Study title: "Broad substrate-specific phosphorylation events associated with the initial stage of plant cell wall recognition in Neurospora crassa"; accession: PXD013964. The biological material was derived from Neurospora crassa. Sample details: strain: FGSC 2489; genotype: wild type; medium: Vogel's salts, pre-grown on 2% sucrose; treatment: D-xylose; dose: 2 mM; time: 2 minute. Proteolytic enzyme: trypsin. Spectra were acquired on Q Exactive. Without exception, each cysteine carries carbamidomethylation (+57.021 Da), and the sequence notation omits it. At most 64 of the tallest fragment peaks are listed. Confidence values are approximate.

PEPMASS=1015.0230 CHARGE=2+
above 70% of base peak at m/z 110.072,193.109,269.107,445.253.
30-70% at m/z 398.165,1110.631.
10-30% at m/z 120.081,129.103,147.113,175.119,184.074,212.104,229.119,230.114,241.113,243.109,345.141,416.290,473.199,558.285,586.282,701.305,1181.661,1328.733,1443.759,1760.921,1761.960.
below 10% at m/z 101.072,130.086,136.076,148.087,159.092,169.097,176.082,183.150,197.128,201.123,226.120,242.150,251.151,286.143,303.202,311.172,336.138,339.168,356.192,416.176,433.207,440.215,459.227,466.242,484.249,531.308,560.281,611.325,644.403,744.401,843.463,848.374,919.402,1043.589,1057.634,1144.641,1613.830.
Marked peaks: 110.072 is Imm-H | 120.081 is Imm-F | 169.097 is int(AP) | 175.119 is y1 | 201.123 is int(ID-CO) | 229.119 is int(ID) | 241.113 is a2 | 269.107 is b2 | 336.138 is int(MFG) | 398.165 is b3-H2O | 416.176 is b3 | 433.207 is int(FGID) | 445.253 is y4 | 473.199 is b4 | 558.285 is a5 | 560.281 is y5 | 586.282 is b5 | 701.305 is b6 | 744.401 is y7 | 843.463 is y8 | 848.374 is b7 | 919.402 is b8 | 1110.631 is y11 | 1181.661 is y12 | 1328.733 is y13 | 1443.759 is y14 | 1760.921 is y17
Possible peptides:
#1 HMFGIDFAPAVVLADGNVR - near certain
Modified residues: none
Monoisotopic mass: 2028.0251 Da
Precursor error: +3.1 ppm
Bonds covered: 12 of 18
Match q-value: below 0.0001
Species: Neurospora crassa
Observed mass: 2028.031 Da